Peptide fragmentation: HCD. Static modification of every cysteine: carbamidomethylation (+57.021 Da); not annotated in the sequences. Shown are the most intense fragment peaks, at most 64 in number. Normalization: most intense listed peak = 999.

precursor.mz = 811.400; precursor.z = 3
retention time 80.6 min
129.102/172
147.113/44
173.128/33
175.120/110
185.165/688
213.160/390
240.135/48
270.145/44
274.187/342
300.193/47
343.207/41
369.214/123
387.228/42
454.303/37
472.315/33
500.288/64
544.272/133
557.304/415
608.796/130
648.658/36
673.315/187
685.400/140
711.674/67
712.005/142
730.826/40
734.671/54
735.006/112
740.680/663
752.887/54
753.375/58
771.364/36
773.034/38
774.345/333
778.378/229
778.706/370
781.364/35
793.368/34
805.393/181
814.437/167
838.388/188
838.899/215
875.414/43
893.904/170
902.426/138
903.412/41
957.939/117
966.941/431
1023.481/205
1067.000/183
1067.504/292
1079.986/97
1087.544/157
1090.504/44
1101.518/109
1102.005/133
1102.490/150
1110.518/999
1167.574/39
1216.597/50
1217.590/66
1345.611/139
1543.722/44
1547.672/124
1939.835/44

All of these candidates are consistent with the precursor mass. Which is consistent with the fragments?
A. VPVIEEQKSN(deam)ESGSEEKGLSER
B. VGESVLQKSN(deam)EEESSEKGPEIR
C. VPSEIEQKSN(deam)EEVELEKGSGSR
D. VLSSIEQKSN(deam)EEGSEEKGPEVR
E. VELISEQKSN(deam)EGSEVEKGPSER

Answer: D
Matching b and y ions: 1 for A, 1 for B, 1 for C, 26 for D and 1 for E.

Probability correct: 0.99
Peak assignments:
m/z 175.120: y1
m/z 185.165: a2
m/z 213.160: b2
m/z 270.145: y5-H2O++
m/z 274.187: y2
m/z 300.193: b3
m/z 343.207: y6++
m/z 369.214: b4-H2O
m/z 387.228: b4
m/z 500.288: y4
m/z 544.272: y10++
m/z 557.304: y5
m/z 608.796: b11++
m/z 673.315: b12++
m/z 685.400: y6
m/z 711.674: y19+++
m/z 712.005: y19+++ M+1
m/z 730.826: y13++
m/z 740.680: y20+++
m/z 774.345: y14++
m/z 778.378: y21+++
m/z 778.706: y21+++ M+1
m/z 805.393: precursor-H2O+++
m/z 814.437: y7
m/z 838.388: y15++
m/z 893.904: y16-NH3++
m/z 902.426: y16++
m/z 957.939: b18-H2O++
m/z 966.941: b18++
m/z 1023.481: y18++
m/z 1067.000: y19++
m/z 1067.504: y19++ M+1
m/z 1079.986: b20++
m/z 1087.544: b10
m/z 1101.518: y20-H2O++
m/z 1102.005: y20-NH3++
m/z 1110.518: y20++
m/z 1216.597: b11
m/z 1217.590: b11 M+1
m/z 1345.611: y12
m/z 1547.672: y14